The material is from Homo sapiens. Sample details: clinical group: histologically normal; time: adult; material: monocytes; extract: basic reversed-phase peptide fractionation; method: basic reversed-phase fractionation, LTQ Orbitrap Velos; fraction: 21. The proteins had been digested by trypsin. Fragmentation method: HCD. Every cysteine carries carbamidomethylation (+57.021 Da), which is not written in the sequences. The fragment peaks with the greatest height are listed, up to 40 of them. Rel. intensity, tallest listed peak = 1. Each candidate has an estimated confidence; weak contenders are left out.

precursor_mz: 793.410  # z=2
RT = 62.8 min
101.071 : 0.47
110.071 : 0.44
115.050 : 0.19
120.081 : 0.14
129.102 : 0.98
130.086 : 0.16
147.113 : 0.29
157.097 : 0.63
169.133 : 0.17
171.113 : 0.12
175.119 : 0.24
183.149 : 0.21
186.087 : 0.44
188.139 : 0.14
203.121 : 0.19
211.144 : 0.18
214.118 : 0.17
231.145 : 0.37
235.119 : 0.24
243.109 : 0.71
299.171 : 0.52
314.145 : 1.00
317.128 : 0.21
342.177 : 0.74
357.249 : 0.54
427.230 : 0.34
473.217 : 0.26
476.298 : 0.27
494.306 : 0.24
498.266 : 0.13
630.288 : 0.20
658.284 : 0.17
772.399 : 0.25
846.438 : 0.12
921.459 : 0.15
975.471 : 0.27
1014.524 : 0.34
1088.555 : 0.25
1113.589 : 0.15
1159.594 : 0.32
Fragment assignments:
mz,ion
147.113,y1
357.249,y3
494.306,y4
772.399,y6
1014.524,y8
1113.589,y9
157.097,b1
214.118,b2
342.177,b3
473.217,b4
130.086,y1-NH3
476.298,y4-H2O
129.102,a1
183.149,int. PL-CO
186.087,int. GQ
211.144,int. PL
235.119,int. HP
317.128,int. GQM
101.071,Q immonium
110.071,H immonium
Peptide matches:
#1 (carb)-LGQMVLEYDHPLK, 0.99
Bonds covered: 9 of 12
Neutral mass: 1584.805 Da